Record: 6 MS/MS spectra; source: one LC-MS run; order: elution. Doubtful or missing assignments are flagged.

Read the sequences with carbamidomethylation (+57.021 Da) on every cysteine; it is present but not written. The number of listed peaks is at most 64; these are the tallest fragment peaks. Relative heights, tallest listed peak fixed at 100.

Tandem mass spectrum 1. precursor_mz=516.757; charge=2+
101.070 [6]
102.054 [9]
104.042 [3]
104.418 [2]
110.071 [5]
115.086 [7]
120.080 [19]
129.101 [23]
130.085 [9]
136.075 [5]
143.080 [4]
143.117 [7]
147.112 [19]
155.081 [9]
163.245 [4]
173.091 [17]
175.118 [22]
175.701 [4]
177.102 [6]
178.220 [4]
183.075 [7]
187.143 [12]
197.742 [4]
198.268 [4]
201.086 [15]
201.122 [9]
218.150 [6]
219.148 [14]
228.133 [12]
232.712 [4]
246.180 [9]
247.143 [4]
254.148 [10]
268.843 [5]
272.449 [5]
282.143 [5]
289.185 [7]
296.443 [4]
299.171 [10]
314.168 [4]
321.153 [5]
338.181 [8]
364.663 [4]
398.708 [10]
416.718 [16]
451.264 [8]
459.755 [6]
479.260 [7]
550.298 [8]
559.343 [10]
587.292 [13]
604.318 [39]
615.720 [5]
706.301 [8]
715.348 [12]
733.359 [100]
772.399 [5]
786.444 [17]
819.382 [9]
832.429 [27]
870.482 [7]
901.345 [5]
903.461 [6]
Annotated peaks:
| m/z | ion |
|---|---|
| 175.118 | y1 +R |
| 338.181 | y2 +Y |
| 451.264 | y3 +I |
| 604.318 | y4 +H[+15.9949] |
| 733.359 | y5 +E |
| 832.429 | y6 +V |
| 416.718 | y6^2 |
| 903.461 | y7 +A |
| 201.086 | b2 +EA |
| 321.153 | y2-17 |
| 587.292 | y4-17 |
| 715.348 | y5-18 |
| 183.075 | b2-18 |
| 282.143 | b3-18 |
| 102.054 | a1 |
| 173.091 | a2 |
| 110.071 | imm H |
| 136.075 | imm Y |
Rank 1: EAVEH[+15.9949]IYR (highly likely)
Monoisotopic mass: 1031.5036 Da
Matched intensity: 48%
Bonds covered: 7 of 7
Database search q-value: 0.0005

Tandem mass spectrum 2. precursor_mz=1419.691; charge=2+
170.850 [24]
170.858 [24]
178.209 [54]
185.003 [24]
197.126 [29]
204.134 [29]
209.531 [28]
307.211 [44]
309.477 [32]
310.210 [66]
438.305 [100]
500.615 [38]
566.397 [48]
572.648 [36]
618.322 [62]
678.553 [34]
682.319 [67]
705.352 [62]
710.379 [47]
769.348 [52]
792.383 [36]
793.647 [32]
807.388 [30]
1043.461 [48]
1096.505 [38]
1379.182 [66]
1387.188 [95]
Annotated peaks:
| m/z | ion |
|---|---|
| 682.319 | y6 |
| 769.348 | y7 +S |
| 438.305 | b4 |
| 566.397 | b5 +K |
| 618.322 | y6-64 |
| 705.352 | y7-64 |
| 307.211 | b3-18 |
| 310.210 | PVL internal |
Rank 1: KPVLKPGENHTYSSGCLLSSPYGAM[+15.9949]K via the M+1 peak (about even)

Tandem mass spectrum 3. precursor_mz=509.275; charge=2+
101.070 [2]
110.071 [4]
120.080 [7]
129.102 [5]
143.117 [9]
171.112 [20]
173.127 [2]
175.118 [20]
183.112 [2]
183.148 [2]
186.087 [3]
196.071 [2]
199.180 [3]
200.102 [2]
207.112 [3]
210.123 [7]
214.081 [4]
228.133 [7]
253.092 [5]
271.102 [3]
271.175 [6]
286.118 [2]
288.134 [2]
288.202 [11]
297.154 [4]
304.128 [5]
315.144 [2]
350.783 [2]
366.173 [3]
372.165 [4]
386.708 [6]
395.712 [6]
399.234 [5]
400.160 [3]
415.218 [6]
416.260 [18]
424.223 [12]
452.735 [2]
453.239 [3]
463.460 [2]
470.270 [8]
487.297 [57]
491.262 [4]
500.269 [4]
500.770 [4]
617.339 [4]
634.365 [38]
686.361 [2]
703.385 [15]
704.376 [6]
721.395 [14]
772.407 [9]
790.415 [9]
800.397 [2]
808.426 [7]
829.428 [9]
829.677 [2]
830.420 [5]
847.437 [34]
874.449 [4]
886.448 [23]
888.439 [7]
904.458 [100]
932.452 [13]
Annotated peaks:
| m/z | ion |
|---|---|
| 175.118 | y1 +R |
| 288.202 | y2 +I |
| 416.260 | y3 +Q |
| 487.297 | y4 +A |
| 634.365 | y5 +F |
| 703.385 | y6 +S[-18.0106] |
| 790.415 | y7 +S |
| 395.712 | y7^2 |
| 847.437 | y8 +G |
| 424.223 | y8^2 |
| 904.458 | y9 +G |
| 452.735 | y9^2 |
| 171.112 | b2 +LG |
| 228.133 | b3 +G |
| 271.175 | y2-17 |
| 399.234 | y3-17 |
| 470.270 | y4-17 |
| 617.339 | y5-17 |
| 686.361 | y6-17 |
| 772.407 | y7-18 |
| 386.708 | y7-18^2 |
| 829.428 | y8-18 |
| 830.420 | y8-17 |
| 415.218 | y8-18^2 |
| 886.448 | y9-18 |
| 210.123 | b3-18 |
| 297.154 | b4-18 |
| 366.173 | b5-18 |
| 143.117 | a2 |
| 500.269 | parent-18^2 |
| 196.071 | GSS[-18.0106]-18 internal |
| 200.102 | AQ internal |
| 214.081 | GSS[-18.0106] internal |
| 271.102 | GGSS[-18.0106] internal |
| 286.118 | SS[-18.0106]F-18 internal |
| 288.134 | S[-18.0106]FA internal |
| 304.128 | SS[-18.0106]F internal |
| 101.070 | imm Q |
| 120.080 | imm F |
| 500.770 | parent-18^2 iso1 |
Rank 1: LGGSS[-18.0106]FAQIR (about even); alternatively LGGS[-18.0106]SFAQIR (less likely)
These differ only in where the modification sits.

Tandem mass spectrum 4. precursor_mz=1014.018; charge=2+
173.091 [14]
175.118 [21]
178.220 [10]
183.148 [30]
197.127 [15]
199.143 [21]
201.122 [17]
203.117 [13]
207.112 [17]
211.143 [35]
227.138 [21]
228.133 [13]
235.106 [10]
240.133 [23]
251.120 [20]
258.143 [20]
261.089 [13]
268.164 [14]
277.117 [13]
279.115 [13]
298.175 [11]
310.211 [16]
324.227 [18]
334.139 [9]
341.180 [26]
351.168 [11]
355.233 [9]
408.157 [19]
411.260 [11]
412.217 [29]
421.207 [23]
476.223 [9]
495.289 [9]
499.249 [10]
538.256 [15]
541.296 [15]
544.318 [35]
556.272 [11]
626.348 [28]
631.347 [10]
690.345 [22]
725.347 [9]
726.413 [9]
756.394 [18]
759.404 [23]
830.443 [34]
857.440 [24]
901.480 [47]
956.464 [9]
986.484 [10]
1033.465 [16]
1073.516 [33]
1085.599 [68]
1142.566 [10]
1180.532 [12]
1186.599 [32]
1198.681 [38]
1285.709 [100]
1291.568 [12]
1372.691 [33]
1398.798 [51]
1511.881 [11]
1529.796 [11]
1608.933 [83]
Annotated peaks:
| m/z | ion |
|---|---|
| 175.118 | y1 +R |
| 544.318 | y5 |
| 756.394 | y7 +PD |
| 857.440 | y8 +T |
| 986.484 | y9 +E |
| 1073.516 | y10 +S |
| 1186.599 | y11 +I |
| 1372.691 | y13 +SV |
| 227.138 | b2 +[+26.0157]-SI |
| 341.180 | b3 +N |
| 412.217 | b4 +A |
| 499.249 | b5 +S |
| 556.272 | b6 +G |
| 538.256 | b6-18 |
| 725.347 | b8-17 |
| 199.143 | a2 |
Rank 1: [+26.0157]-SINASGVSVISETPDIANAR (highly likely)
Monoisotopic mass: 2026.0331 Da
Matched intensity: 25%
Bonds covered: 13 of 19
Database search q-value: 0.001

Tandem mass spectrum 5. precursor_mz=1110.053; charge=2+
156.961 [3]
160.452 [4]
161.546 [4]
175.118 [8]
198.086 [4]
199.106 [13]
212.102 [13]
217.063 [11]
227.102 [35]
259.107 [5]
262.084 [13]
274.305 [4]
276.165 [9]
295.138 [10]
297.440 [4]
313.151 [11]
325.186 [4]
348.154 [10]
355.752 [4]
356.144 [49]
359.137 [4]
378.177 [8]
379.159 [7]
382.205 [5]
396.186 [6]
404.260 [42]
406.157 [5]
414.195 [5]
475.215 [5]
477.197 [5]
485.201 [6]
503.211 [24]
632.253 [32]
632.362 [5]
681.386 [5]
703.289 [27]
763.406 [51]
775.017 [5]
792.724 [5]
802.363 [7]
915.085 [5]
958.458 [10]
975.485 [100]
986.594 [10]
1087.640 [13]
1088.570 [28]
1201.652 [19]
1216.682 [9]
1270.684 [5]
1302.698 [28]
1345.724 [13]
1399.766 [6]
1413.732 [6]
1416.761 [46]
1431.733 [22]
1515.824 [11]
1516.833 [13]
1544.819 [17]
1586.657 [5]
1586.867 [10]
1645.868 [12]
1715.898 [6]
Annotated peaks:
| m/z | ion |
|---|---|
| 175.118 | y1 +R |
| 763.406 | y6 |
| 975.485 | y8 +PD |
| 1088.570 | y9 +I |
| 1201.652 | y10 +L |
| 1302.698 | y11 +T |
| 1431.733 | y12 +E |
| 1544.819 | y13 +L |
| 1645.868 | y14 +T |
| 262.084 | b2 +M[+15.9949]N |
| 359.137 | b3 +P |
| 958.458 | y8-17 |
| 1413.732 | y12-18 |
| 198.086 | b2-64 |
| 295.138 | b3-64 |
| 313.151 | PNT internal |
| 414.195 | PNTT internal |
Rank 1: M[+15.9949]NPNTTLETLIPDFQGIE[+14.0157]R (highly likely)
Monoisotopic mass: 2218.0940 Da
Matched intensity: 40%
Bonds covered: 11 of 18
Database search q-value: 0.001

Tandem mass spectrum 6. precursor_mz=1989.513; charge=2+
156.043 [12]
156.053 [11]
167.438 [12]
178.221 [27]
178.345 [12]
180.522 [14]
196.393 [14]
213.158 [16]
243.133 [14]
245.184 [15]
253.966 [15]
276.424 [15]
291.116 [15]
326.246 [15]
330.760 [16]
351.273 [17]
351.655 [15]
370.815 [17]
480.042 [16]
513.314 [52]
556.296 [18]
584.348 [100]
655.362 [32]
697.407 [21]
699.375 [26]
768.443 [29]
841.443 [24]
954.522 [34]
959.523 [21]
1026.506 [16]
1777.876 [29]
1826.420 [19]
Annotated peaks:
| m/z | ion |
|---|---|
| 513.314 | y4 |
| 584.348 | y5 +A |
| 699.375 | y6 +D |
| 959.523 | y8 +FL |
| 1777.876 | y15 |
| 213.158 | b2 +LV |
| 326.246 | b3 +I |
| 697.407 | b6 +LEE |
| 768.443 | b7 +A |
| 954.522 | b8 +W |
| 243.133 | LE internal |
Rank 1: LVILEEAWPVASLSSEISYIVQEQ[+0.9840]AFDFLDAPIQR (about even); alternatively LVILEEAWPVASLSSEISYIVQ[+0.9840]EQAFDFLDAPIQR (about even)

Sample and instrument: Organism: Flavobacterium johnsoniae UW101. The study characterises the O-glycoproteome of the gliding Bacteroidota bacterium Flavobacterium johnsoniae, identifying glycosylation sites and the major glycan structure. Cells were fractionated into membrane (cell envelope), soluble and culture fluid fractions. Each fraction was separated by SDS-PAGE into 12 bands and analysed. Conditions of this sample: strain: UW101; material: soluble fraction; extract: SDS-PAGE gel bands, trypsin digest. Digested with trypsin. These spectra were measured on Orbitrap Fusion Lumos.